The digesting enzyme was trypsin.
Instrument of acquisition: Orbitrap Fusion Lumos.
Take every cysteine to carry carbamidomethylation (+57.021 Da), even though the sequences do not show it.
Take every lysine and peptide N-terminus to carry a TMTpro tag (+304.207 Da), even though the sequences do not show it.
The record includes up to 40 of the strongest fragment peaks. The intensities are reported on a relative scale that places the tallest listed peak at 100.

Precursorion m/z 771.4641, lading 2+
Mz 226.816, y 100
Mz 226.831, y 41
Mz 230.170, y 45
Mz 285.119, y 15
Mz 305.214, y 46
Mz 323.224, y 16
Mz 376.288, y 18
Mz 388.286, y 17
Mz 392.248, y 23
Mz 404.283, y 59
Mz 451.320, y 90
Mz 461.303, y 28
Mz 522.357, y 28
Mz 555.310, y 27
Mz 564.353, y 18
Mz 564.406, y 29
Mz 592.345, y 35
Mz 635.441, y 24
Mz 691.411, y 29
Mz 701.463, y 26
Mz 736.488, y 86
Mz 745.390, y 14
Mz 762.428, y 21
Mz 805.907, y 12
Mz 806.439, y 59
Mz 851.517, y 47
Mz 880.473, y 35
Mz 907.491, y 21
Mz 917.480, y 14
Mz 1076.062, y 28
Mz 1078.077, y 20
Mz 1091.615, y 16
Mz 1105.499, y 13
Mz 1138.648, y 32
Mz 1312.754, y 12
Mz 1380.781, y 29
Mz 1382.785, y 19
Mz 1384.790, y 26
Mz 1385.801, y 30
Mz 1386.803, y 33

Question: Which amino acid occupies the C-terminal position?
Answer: Lysine, symbol K.

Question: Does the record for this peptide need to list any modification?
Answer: Yes, list deamidation on N5.

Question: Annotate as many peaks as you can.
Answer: {"tag ion": 305.214, "a1": 376.288, "b1": 404.283, "y1": 451.320, "b2": 461.303, "y2": 522.357, "a3": 564.353, "b3": 592.345, "y3": 635.441, "b4": 691.411, "y4": 736.488, "b5": 806.439, "y5": 851.517, "b6": 907.491, "b8": 1091.615, "y8": 1138.648}

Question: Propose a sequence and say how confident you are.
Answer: VGMVN(+0.98)TLAK
Match probability: 0.99
Also possible: none

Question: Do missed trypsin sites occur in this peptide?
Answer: No missed sites.

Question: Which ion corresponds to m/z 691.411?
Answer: m/z 691.411 is labelled b4, which refers to the first 4 residues (VGMV), charge 1+.

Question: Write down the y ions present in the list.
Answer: y1, y2, y3, y4, y5 and y8.

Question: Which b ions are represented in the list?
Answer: b1, b2, b3, b4, b5, b6 and b8.